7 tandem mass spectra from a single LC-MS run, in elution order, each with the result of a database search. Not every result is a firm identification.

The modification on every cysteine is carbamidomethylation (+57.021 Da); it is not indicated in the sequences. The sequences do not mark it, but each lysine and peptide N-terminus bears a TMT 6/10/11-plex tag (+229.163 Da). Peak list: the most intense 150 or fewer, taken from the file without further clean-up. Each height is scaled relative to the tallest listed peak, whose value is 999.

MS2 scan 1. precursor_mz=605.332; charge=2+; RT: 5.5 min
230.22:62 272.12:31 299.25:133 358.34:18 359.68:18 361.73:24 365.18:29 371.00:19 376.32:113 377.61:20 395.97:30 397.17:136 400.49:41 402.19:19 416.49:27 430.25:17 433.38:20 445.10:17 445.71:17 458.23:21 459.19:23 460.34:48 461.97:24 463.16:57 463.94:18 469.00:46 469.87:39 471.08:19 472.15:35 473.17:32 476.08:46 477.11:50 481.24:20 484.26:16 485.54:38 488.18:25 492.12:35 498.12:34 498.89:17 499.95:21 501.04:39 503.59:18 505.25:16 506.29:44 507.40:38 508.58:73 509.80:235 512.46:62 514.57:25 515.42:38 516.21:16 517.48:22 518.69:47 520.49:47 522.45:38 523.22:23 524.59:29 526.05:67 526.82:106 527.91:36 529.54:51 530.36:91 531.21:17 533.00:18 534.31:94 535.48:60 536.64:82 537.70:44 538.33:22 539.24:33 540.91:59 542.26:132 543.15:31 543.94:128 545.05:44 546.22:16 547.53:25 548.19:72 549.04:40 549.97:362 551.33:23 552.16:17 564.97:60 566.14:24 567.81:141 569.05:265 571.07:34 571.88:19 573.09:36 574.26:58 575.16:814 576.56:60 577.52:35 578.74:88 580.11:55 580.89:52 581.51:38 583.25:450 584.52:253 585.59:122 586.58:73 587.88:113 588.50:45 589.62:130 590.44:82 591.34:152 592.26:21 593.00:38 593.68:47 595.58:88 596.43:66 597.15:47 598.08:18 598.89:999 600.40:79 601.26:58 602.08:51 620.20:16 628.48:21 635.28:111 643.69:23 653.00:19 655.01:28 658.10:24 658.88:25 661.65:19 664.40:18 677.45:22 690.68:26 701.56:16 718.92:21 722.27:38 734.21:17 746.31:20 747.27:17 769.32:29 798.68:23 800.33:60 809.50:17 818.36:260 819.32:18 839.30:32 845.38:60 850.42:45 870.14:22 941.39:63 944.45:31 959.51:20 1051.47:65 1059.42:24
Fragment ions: no ion series assigned
Peptide candidates: not identified
Observed mass: 1208.649 Da

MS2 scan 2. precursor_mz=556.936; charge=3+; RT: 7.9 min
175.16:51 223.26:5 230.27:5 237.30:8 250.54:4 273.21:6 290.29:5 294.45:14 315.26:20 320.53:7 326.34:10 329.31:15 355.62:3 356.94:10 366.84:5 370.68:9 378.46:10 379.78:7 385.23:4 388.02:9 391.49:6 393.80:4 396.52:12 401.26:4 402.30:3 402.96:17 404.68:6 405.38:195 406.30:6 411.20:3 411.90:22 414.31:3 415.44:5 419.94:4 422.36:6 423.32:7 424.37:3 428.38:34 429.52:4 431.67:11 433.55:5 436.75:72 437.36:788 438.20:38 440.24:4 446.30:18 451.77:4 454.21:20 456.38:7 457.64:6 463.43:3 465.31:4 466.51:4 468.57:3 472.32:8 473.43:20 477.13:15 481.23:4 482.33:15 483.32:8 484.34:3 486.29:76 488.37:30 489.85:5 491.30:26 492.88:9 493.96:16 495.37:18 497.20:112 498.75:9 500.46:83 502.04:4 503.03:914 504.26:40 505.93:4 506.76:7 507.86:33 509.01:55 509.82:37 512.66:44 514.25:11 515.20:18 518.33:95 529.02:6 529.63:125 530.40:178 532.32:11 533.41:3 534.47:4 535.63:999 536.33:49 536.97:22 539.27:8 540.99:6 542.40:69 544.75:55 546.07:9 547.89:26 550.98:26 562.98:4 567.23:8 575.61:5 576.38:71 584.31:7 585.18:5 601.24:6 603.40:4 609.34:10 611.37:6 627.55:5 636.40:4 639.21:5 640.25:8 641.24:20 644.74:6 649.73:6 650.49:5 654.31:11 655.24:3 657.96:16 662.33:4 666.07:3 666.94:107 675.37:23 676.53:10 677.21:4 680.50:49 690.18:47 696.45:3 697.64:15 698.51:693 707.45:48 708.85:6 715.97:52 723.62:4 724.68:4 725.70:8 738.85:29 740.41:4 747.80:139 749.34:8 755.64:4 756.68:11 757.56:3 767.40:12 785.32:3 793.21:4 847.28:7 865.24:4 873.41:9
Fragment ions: no ion series assigned
Peptide candidates: unidentified
Observed mass: 1667.786 Da

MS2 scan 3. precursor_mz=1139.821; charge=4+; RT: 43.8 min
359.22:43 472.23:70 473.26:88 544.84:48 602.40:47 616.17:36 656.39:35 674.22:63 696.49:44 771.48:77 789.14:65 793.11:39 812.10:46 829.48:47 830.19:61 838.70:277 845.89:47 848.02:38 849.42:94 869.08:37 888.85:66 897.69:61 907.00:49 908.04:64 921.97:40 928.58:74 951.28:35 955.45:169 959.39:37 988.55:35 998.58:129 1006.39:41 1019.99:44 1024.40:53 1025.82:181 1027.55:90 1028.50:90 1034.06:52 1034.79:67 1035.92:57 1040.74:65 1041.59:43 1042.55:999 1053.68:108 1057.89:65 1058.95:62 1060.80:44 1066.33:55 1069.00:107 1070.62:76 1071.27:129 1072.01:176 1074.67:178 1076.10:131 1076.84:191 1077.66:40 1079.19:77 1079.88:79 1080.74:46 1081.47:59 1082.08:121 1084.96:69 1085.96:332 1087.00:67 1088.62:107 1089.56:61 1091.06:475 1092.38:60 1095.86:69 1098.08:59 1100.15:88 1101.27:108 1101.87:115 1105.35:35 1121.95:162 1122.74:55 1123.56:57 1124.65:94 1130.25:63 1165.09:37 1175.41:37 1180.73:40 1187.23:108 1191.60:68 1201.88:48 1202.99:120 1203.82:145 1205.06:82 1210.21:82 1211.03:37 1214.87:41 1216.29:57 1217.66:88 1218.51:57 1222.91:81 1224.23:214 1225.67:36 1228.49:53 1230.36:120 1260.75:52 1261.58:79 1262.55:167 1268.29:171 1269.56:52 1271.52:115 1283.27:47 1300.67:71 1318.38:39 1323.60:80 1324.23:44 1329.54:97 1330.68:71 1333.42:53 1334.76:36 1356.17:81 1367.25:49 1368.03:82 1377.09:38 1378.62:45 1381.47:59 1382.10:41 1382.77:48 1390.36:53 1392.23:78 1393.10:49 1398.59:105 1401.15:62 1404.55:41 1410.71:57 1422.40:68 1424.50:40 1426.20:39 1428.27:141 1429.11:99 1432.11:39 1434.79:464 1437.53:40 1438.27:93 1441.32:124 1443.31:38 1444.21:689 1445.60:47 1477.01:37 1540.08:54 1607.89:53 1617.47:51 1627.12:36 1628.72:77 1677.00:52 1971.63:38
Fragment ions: no ion series assigned
Peptide candidates: unassigned
Observed mass: 4555.255 Da

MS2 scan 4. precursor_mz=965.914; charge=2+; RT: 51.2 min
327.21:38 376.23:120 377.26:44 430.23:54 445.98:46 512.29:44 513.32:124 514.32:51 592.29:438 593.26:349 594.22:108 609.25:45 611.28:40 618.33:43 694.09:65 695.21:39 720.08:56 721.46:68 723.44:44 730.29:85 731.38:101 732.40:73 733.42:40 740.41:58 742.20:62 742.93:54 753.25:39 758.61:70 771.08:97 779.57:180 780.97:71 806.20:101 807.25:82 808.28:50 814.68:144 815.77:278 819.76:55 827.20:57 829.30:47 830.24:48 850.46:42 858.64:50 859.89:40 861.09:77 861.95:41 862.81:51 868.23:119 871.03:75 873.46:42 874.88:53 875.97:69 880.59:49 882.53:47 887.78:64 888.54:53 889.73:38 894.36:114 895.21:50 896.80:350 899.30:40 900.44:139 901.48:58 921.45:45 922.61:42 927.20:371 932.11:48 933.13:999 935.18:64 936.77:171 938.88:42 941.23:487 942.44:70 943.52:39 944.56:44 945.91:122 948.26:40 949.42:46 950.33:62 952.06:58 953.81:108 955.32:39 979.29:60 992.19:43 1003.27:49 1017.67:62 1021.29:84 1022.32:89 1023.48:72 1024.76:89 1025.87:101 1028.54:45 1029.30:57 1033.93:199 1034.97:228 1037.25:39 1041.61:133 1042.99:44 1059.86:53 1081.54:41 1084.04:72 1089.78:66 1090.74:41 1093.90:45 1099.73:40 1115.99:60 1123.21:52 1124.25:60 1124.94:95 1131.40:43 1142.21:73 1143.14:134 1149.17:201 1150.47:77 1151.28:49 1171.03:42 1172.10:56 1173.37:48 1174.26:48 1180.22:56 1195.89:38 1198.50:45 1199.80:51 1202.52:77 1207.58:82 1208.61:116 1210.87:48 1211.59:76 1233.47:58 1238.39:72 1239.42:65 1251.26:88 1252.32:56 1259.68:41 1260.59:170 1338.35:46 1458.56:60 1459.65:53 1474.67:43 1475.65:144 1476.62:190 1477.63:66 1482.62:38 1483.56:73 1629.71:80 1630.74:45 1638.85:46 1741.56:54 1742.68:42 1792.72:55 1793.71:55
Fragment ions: no ion series assigned
Peptide candidates: unassigned
Observed mass: 1929.813 Da

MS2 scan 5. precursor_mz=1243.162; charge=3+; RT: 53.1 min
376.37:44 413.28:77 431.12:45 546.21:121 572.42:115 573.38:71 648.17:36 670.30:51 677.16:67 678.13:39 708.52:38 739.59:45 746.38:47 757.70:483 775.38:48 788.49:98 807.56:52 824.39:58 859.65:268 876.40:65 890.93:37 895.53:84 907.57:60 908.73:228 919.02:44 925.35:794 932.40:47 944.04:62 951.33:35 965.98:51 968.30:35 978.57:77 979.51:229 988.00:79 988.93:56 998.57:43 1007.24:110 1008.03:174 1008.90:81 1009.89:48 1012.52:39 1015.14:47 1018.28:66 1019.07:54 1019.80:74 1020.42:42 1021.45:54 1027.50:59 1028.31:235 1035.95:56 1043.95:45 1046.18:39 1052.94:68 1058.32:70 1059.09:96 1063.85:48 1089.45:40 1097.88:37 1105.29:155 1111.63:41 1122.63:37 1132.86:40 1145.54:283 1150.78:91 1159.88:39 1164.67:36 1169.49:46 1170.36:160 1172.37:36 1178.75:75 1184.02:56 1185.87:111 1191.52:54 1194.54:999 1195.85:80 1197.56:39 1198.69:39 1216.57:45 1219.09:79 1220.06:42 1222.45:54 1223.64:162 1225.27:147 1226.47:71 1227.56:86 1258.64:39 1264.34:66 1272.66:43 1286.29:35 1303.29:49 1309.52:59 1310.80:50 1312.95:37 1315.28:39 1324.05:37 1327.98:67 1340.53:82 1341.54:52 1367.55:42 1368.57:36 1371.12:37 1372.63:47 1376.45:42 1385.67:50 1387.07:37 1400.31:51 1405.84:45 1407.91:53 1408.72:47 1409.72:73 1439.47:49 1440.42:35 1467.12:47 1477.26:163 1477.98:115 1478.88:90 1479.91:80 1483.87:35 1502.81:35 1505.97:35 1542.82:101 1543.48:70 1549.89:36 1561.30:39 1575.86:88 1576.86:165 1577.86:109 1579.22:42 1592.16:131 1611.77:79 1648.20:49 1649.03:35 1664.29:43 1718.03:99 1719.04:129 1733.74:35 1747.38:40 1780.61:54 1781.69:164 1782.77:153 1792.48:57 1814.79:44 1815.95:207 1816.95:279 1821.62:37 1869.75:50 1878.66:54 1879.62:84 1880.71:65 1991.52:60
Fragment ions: no ion series assigned
Peptide candidates: none found
Observed mass: 3726.464 Da

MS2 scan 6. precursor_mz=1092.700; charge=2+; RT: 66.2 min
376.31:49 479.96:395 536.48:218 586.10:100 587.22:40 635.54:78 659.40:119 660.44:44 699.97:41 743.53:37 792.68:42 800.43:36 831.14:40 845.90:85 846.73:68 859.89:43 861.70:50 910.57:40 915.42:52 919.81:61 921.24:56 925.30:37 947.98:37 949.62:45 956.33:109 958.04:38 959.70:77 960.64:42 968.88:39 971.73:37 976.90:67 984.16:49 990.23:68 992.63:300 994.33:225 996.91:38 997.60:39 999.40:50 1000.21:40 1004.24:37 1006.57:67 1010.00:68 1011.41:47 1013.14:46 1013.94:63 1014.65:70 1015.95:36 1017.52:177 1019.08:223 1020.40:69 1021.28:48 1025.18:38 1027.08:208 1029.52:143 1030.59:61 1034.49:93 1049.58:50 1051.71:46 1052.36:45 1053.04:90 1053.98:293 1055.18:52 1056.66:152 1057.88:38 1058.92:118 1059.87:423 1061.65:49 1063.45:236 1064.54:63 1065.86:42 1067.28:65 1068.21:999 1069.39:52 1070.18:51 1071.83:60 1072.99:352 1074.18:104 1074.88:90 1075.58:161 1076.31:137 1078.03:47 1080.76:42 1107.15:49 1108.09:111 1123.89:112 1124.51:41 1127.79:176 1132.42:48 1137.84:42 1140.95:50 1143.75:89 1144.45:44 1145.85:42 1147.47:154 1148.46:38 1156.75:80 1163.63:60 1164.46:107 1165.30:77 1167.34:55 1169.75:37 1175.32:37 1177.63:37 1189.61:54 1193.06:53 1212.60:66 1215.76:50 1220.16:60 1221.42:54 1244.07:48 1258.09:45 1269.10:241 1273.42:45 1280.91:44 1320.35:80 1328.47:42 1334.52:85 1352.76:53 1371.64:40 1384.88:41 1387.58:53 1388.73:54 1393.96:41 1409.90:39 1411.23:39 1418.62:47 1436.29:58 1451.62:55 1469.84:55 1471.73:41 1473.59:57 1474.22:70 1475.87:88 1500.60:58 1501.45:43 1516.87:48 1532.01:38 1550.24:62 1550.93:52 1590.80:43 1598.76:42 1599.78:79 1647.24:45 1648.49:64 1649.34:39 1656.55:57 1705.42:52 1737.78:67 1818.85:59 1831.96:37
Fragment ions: no ion series assigned
Peptide candidates: none found
Observed mass: 2183.385 Da

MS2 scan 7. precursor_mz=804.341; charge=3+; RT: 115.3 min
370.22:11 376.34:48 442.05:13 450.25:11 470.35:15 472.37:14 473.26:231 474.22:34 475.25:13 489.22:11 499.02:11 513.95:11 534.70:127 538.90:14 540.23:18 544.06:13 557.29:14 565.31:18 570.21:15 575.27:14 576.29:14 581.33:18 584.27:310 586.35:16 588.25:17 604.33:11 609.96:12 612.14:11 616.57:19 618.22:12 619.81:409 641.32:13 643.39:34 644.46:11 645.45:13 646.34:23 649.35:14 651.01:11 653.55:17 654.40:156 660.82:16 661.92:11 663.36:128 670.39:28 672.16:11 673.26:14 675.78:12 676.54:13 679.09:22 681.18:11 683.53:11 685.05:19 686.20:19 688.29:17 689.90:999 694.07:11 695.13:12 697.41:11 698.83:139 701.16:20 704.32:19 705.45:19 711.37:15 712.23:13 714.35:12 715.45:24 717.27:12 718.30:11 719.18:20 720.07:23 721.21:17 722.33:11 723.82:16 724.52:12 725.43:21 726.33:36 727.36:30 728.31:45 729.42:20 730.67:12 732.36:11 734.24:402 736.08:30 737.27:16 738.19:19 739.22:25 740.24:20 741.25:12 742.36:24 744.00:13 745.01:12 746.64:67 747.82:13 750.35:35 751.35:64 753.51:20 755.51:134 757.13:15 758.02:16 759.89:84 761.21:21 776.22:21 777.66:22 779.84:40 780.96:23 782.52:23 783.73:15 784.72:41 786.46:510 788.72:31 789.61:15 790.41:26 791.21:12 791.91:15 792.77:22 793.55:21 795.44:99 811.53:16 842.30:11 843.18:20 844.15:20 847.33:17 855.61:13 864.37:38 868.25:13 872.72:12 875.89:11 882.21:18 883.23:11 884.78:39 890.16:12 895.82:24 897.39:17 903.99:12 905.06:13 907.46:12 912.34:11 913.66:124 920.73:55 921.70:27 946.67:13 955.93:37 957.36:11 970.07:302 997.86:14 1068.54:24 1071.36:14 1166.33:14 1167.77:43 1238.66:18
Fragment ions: no ion series assigned
Peptide candidates: unknown
Observed mass: 2410.001 Da

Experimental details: The sample material stems from Homo sapiens. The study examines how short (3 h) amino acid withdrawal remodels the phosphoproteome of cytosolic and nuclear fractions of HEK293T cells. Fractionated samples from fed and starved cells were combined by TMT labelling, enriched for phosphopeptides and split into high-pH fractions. Sample conditions: strain: HEK293T; material: cells; extract: phosphopeptide enrichment (Fe-NTA); fraction: 4. Proteolysis was carried out with trypsin. Data were collected with CID fragmentation on Orbitrap Fusion Lumos. Low-resolution MS/MS; allow 0.5 m/z on fragment masses.